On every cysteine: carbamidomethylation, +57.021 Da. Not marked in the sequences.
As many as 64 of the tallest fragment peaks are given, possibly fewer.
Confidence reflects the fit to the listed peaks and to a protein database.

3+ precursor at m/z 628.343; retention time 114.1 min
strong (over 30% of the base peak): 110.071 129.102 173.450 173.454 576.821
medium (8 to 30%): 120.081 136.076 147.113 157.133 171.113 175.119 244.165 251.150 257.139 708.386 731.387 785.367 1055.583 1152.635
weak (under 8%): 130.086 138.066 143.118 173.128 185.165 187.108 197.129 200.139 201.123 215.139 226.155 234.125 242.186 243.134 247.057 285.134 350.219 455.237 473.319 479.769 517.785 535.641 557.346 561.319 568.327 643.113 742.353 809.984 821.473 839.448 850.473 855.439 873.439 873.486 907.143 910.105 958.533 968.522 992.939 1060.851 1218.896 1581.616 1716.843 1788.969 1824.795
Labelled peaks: imm(H) = 110.071, y10 2+ = 576.821, imm(F) = 120.081, imm(Y) = 136.076, y6 = 708.386, b6 = 731.387, a2 = 257.139, y10 = 1152.635, y9 = 1055.583, y1 = 175.119, b2 = 285.134, b5 = 568.327, y7 = 821.473, y8 2+ = 479.769, y8 = 958.533, y15 2+ = 873.486, b4 = 455.237, y5 = 561.319
Sequence: HFLGLYPPHLFAMLAR
Assignment confidence: almost certain, 99%
Calculated monoisotopic mass: 1882.0076 Da; Intensity explained: 35%; Bonds covered: 11 of 15; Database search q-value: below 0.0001; Species: Sulfurospirillum multivorans; Precursor neutral mass: 1882.007 Da; Order taken from the database: L3-G4, A12-A15

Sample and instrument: The study covers Sulfurospirillum multivorans and Sulfurospirillum cavolei NBRC 109482. The sample: material: cells; extract: crude extract, short SDS gel cleanup. Peptides were produced with trypsin as the protease. Measured on Orbitrap Fusion (HCD).